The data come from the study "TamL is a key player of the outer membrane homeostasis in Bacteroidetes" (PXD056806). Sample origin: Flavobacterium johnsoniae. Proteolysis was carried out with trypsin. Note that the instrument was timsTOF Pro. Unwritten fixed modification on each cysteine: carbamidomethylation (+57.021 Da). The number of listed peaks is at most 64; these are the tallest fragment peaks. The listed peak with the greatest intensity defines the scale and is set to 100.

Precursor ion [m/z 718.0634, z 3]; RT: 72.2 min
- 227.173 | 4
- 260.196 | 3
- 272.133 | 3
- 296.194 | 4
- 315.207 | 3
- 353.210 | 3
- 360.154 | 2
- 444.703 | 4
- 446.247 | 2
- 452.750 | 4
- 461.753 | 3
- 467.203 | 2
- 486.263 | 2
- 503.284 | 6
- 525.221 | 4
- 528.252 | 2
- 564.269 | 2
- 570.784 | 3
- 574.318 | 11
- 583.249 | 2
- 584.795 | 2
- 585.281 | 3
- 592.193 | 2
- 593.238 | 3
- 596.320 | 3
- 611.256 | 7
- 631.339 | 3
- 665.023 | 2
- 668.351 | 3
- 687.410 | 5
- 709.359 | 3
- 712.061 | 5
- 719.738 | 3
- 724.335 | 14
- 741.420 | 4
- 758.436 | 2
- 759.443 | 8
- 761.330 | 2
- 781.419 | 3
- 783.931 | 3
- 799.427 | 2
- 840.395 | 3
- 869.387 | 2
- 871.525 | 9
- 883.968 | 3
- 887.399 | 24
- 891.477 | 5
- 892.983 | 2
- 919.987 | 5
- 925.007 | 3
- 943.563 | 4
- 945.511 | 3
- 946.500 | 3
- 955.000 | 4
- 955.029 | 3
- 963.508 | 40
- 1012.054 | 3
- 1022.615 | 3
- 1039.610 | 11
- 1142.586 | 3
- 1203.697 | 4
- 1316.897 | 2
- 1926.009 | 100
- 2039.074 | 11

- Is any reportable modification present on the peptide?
  No, nothing to report.

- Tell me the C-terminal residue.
  Lysine [K].

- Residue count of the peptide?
  It contains 22 residues.

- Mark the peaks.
  260.196 is y2 +LK, 503.284 is y4 +NE, 574.318 is y5 +A, 687.410 is y6 +I, 758.436 is y7 +A, 871.525 is y8 +I, 1039.610 is y10 +PA, 783.931 is y15^2+, 891.477 is y18^2+ +GGT, 919.987 is y19^2+ +G, 1926.009 is y20 +S, 963.508 is y20^2+, 2039.074 is y21 +L, 227.173 is b2 +IL, 486.263 is y4-NH3, 741.420 is y7-NH3, 955.000 is y20-NH3^2+, 296.194 is b3-H2O, 712.061 is prec-H2O^3+

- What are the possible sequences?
  ILSGGGTGGHIYPAIAIANELK
Chance of being right: 0.99
Runners-up: none

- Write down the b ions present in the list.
  b2.

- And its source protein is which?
  UDP-N-acetylglucosamine--N-acetylmuramyl-(pentapeptide) pyrophosphoryl-undecaprenol N-acetylglucosamine transferase (murG, A5FIY3), residues 7 to 28.

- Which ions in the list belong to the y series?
  y2, y4, y5, y6, y7, y8, y10, y15, y18, y19, y20 and y21.